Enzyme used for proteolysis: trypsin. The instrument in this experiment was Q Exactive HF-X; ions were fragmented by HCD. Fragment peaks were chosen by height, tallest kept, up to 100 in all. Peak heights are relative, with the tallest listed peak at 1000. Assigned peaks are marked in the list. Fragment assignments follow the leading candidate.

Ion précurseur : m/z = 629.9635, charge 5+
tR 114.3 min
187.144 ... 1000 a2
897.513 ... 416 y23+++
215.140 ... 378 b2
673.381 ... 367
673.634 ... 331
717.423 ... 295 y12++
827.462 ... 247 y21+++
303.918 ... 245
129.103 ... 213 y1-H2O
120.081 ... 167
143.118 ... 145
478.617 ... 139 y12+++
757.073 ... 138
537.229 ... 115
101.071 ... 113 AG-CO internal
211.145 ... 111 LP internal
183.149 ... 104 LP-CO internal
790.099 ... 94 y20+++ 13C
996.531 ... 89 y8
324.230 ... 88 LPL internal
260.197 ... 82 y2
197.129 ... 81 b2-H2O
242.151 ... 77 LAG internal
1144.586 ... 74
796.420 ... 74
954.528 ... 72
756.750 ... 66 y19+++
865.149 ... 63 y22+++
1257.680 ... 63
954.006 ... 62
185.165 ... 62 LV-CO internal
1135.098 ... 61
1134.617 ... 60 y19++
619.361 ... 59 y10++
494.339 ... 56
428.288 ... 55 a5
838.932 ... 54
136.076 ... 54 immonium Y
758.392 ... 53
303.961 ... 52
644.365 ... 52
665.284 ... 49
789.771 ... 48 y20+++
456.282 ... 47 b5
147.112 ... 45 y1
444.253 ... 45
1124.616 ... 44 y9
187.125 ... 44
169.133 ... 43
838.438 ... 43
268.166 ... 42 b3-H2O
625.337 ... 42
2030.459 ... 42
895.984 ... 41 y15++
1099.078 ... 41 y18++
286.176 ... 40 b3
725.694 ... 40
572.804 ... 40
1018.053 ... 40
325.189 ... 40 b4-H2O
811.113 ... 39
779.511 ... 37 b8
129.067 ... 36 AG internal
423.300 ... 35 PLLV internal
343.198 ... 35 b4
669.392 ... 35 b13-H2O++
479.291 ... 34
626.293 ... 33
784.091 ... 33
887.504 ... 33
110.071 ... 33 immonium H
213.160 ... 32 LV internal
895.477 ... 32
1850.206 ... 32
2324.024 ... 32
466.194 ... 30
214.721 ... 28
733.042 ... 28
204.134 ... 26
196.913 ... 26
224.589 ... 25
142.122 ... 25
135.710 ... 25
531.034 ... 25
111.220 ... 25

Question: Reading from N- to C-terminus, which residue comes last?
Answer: That is lysine (K).

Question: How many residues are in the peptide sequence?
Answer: Residues: 28.

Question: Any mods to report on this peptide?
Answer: No modification to report.

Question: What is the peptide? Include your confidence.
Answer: {"TLAGLPLLVAYKDDEIPVLKDELIHELK": 0.99}

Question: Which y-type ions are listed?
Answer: y1, y2, y8, y9, y10, y12, y15, y18, y19, y20, y21, y22 and y23.